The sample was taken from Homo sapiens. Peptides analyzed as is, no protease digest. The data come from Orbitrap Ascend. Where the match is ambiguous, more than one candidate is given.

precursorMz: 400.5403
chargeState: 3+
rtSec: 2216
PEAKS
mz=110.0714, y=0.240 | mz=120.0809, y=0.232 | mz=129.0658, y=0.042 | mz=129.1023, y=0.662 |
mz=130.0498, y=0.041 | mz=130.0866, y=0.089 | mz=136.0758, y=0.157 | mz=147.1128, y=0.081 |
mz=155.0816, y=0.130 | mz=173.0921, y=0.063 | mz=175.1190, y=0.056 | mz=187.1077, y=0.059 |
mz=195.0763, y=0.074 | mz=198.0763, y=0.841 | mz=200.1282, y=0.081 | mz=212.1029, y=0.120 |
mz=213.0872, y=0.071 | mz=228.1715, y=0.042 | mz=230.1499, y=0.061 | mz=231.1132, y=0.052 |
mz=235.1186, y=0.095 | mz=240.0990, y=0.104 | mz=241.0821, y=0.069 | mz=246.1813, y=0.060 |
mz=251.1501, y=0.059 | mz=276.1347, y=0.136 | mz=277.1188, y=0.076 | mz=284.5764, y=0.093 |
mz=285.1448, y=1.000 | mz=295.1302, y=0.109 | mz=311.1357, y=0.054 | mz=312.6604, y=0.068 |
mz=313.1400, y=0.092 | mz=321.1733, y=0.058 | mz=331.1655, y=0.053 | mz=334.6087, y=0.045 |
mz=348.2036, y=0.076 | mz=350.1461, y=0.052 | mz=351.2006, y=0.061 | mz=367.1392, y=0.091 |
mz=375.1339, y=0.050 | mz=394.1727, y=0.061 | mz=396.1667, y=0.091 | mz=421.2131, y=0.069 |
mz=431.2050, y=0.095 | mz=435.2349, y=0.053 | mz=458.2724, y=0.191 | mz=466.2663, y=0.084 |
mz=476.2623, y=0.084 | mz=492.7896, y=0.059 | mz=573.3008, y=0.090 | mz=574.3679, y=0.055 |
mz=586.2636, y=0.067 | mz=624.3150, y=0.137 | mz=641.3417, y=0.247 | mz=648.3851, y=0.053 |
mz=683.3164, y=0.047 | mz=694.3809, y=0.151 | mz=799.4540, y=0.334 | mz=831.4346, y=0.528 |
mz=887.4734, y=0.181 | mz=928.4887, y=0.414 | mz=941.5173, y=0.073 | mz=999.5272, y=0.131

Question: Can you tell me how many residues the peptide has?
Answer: 11 residues in total.

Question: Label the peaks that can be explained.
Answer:
- 147.1128: y1
- 246.1813: y2
- 466.2663: y4
- 694.3809: y6
- 831.4346: y7
- 928.4887: y8
- 999.5272: y9
- 311.1357: b6++
- 129.1023: y1-H2O
- 130.0866: y1-NH3
- 228.1715: y2-H2O
- 173.0921: a2
- 350.1461: internal PHD
- 683.3164: internal PHDIGY
- 110.0714: imm H
- 136.0758: imm Y

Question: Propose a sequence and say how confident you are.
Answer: EAAPHDIGYVK (0.99)

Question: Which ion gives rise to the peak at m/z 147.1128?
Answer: m/z 147.1128 is labelled y1, which refers to the last residue (K), charge 1+.

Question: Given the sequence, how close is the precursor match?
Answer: Error +0.7 ppm vs. calculated m/z 400.5400.

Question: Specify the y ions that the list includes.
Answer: y1, y2, y4, y6, y7, y8 and y9.

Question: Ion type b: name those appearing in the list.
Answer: b6.